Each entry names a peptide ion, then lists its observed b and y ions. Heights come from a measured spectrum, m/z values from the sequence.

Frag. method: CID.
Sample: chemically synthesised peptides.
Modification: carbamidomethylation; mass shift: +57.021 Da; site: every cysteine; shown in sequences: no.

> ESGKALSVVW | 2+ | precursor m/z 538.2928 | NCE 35
mz 871.488 | ab 100 | ann b9+
mz 859.504 | ab 3 | ann y8+
mz 802.482 | ab 4 | ann y7+
mz 772.420 | ab 18 | ann b8+
mz 674.387 | ab 3 | ann y6+
mz 673.352 | ab 5 | ann b7+
mz 603.350 | ab 9 | ann y5+
mz 586.320 | ab 10 | ann b6+
mz 490.266 | ab 27 | ann y4+
mz 473.771 | ab 4 | ann y9++
mz 473.235 | ab 37 | ann b5+
mz 436.248 | ab 32 | ann b9++
mz 430.255 | ab 4 | ann y8++
mz 403.234 | ab 4 | ann y3+
mz 402.198 | ab 4 | ann b4+
mz 401.745 | ab 3 | ann y7++
mz 386.714 | ab 6 | ann b8++
mz 304.166 | ab 35 | ann y2+
mz 274.103 | ab 3 | ann b3+
mz 217.082 | ab 1 | ann b2+
mz 205.097 | ab 72 | ann y1+

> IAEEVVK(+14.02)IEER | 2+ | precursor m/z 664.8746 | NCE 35
mz 1215.658 | ab 4 | ann y10+
mz 1154.630 | ab 22 | ann b10+
mz 1144.621 | ab 8 | ann y9+
mz 1025.588 | ab 100 | ann b9+
mz 1015.578 | ab 10 | ann y8+
mz 896.545 | ab 15 | ann b8+
mz 886.536 | ab 25 | ann y7+
mz 787.467 | ab 43 | ann y6+
mz 783.461 | ab 3 | ann b7+
mz 688.399 | ab 46 | ann y5+
mz 641.350 | ab 11 | ann b6+
mz 608.333 | ab 49 | ann y10++
mz 577.819 | ab 2 | ann b10++
mz 572.814 | ab 47 | ann y9++
mz 546.288 | ab 40 | ann y4+
mz 542.282 | ab 12 | ann b5+
mz 513.297 | ab 7 | ann b9++
mz 508.293 | ab 53 | ann y8++
mz 443.214 | ab 29 | ann b4+
mz 433.204 | ab 11 | ann y3+
mz 394.237 | ab 4 | ann y6++
mz 344.703 | ab 2 | ann y5++
mz 314.171 | ab 5 | ann b3+
mz 304.162 | ab 69 | ann y2+

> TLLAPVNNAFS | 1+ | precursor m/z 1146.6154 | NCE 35
mz 1041.573 | ab 39 | ann b10+
mz 932.484 | ab 17 | ann y9+
mz 894.504 | ab 23 | ann b9+
mz 823.467 | ab 7 | ann b8+
mz 819.400 | ab 42 | ann y8+
mz 748.362 | ab 100 | ann y7+
mz 709.424 | ab 4 | ann b7+
mz 595.381 | ab 4 | ann b6+
mz 552.241 | ab 2 | ann y5+
mz 496.313 | ab 14 | ann b5+

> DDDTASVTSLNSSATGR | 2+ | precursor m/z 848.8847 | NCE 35
mz 1465.629 | ab 4 | ann b15+
mz 1364.581 | ab 4 | ann b14+
mz 1293.544 | ab 3 | ann b13+
mz 1250.634 | ab 7 | ann y13+
mz 1206.512 | ab 7 | ann b12+
mz 1179.596 | ab 30 | ann y12+
mz 1119.480 | ab 6 | ann b11+
mz 1092.564 | ab 17 | ann y11+
mz 1005.437 | ab 8 | ann b10+
mz 993.496 | ab 100 | ann y10+
mz 892.353 | ab 46 | ann b9+
mz 805.321 | ab 32 | ann b8+
mz 733.858 | ab 1 | ann y15++
mz 704.273 | ab 16 | ann b7+
mz 692.332 | ab 40 | ann y7+
mz 676.344 | ab 3 | ann y14++
mz 605.205 | ab 6 | ann b6+
mz 578.289 | ab 14 | ann y6+
mz 518.173 | ab 7 | ann b5+
mz 491.257 | ab 9 | ann y5+
mz 447.136 | ab 3 | ann b4+
mz 404.225 | ab 6 | ann y4+
mz 346.088 | ab 1 | ann b3+
mz 333.188 | ab 5 | ann y3+

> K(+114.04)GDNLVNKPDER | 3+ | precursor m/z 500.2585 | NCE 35
mz 983.527 | ab 2 | ann b8+
mz 857.448 | ab 1 | ann y7+
mz 855.432 | ab 7 | ann b7+
mz 758.379 | ab 18 | ann y6+
mz 741.389 | ab 19 | ann b6+
mz 662.828 | ab 5 | ann b11++
mz 644.336 | ab 5 | ann y5+
mz 642.321 | ab 21 | ann b5+
mz 628.815 | ab 15 | ann y11++
mz 600.304 | ab 10 | ann y10++
mz 598.307 | ab 89 | ann b10++
mz 542.791 | ab 9 | ann y9++
mz 529.237 | ab 3 | ann b4+
mz 516.241 | ab 31 | ann y4+
mz 492.267 | ab 2 | ann b8++
mz 485.769 | ab 8 | ann y8++
mz 429.227 | ab 4 | ann y7++
mz 419.188 | ab 3 | ann y3+
mz 415.194 | ab 4 | ann b3+
mz 379.693 | ab 8 | ann y6++
mz 371.198 | ab 2 | ann b6++
mz 322.672 | ab 3 | ann y5++
mz 304.162 | ab 100 | ann y2+
mz 300.167 | ab 2 | ann b2+
mz 258.624 | ab 3 | ann y4++
mz 208.100 | ab 1 | ann b3++
mz 175.119 | ab 8 | ann y1+

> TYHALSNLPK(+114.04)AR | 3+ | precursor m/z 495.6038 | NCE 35
mz 900.457 | ab 14 | ann b8+
mz 787.373 | ab 17 | ann b7+
mz 698.431 | ab 1 | ann y5+
mz 673.330 | ab 2 | ann b6+
mz 655.846 | ab 2 | ann b11++
mz 620.328 | ab 2 | ann b10++
mz 610.847 | ab 15 | ann y10++
mz 586.298 | ab 28 | ann b5+
mz 585.347 | ab 100 | ann y4+
mz 542.317 | ab 3 | ann y9++
mz 506.799 | ab 2 | ann y8++
mz 488.294 | ab 6 | ann y3+
mz 473.214 | ab 4 | ann b4+
mz 450.732 | ab 24 | ann b8++
mz 406.741 | ab 2 | ann y6++
mz 402.177 | ab 5 | ann b3+
mz 394.190 | ab 4 | ann b7++
mz 349.719 | ab 7 | ann y5++
mz 293.653 | ab 54 | ann b5++
mz 265.118 | ab 5 | ann b2+
mz 246.156 | ab 2 | ann y2+
mz 237.111 | ab 3 | ann b4++
mz 175.119 | ab 2 | ann y1+

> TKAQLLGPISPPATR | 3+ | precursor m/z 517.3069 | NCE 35
mz 1009.604 | ab 22 | ann b10+
mz 922.572 | ab 19 | ann b9+
mz 895.500 | ab 7 | ann y9+
mz 838.478 | ab 5 | ann y8+
mz 809.488 | ab 1 | ann b8+
mz 741.425 | ab 8 | ann y7+
mz 724.933 | ab 3 | ann y14++
mz 712.435 | ab 30 | ann b7+
mz 688.401 | ab 8 | ann b14++
mz 660.885 | ab 14 | ann y13++
mz 655.414 | ab 45 | ann b6+
mz 637.877 | ab 3 | ann b13++
mz 628.341 | ab 91 | ann y6+
mz 625.367 | ab 4 | ann y12++
mz 602.358 | ab 8 | ann b12++
mz 561.338 | ab 16 | ann y11++
mz 553.832 | ab 6 | ann b11++
mz 542.330 | ab 38 | ann b5+
mz 541.309 | ab 96 | ann y5+
mz 505.306 | ab 100 | ann b10++
mz 461.790 | ab 48 | ann b9++
mz 448.253 | ab 84 | ann y9++
mz 444.257 | ab 42 | ann y4+
mz 429.246 | ab 9 | ann b4+
mz 419.743 | ab 41 | ann y8++
mz 405.248 | ab 9 | ann b8++
mz 371.216 | ab 8 | ann y7++
mz 356.721 | ab 10 | ann b7++
mz 347.204 | ab 4 | ann y3+
mz 328.211 | ab 6 | ann b6++
mz 314.674 | ab 37 | ann y6++
mz 301.187 | ab 3 | ann b3+
mz 276.167 | ab 2 | ann y2+
mz 271.668 | ab 54 | ann b5++
mz 230.150 | ab 6 | ann b2+
mz 222.632 | ab 3 | ann y4++
mz 215.126 | ab 3 | ann b4++
mz 175.119 | ab 3 | ann y1+

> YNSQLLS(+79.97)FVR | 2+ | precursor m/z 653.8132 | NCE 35
mz 1143.556 | ab 1 | ann y9+
mz 1132.507 | ab 6 | ann b9+
mz 1033.439 | ab 1 | ann b8+
mz 1029.513 | ab 60 | ann y8+
mz 942.481 | ab 4 | ann y7+
mz 886.371 | ab 1 | ann b7+
mz 814.422 | ab 44 | ann y6+
mz 719.372 | ab 27 | ann b6+
mz 701.338 | ab 39 | ann y5+
mz 606.288 | ab 31 | ann b5+
mz 588.254 | ab 100 | ann y4+
mz 572.282 | ab 11 | ann y9++
mz 515.260 | ab 10 | ann y8++
mz 493.204 | ab 12 | ann b4+
mz 471.744 | ab 2 | ann y7++
mz 421.256 | ab 15 | ann y3+
mz 407.715 | ab 4 | ann y6++
mz 365.146 | ab 8 | ann b3+
mz 351.173 | ab 1 | ann y5++
mz 278.114 | ab 31 | ann b2+
mz 274.187 | ab 12 | ann y2+

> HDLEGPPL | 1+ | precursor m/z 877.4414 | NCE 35
mz 746.347 | ab 22 | ann b7+
mz 740.383 | ab 7 | ann y7+
mz 649.294 | ab 29 | ann b6+
mz 625.356 | ab 29 | ann y6+
mz 552.241 | ab 100 | ann b5+
mz 512.271 | ab 6 | ann y5+
mz 495.220 | ab 85 | ann b4+
mz 383.229 | ab 17 | ann y4+
mz 366.177 | ab 16 | ann b3+
mz 326.207 | ab 42 | ann y3+
mz 253.093 | ab 12 | ann b2+

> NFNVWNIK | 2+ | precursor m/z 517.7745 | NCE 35
mz 920.499 | ab 1 | ann y7+
mz 888.436 | ab 6 | ann b7+
mz 775.352 | ab 7 | ann b6+
mz 773.430 | ab 100 | ann y6+
mz 661.309 | ab 6 | ann b5+
mz 659.388 | ab 26 | ann y5+
mz 560.319 | ab 51 | ann y4+
mz 475.230 | ab 26 | ann b4+
mz 460.753 | ab 16 | ann y7++
mz 387.219 | ab 2 | ann y6++
mz 376.162 | ab 9 | ann b3+
mz 374.240 | ab 12 | ann y3+
mz 262.119 | ab 34 | ann b2+
mz 260.197 | ab 6 | ann y2+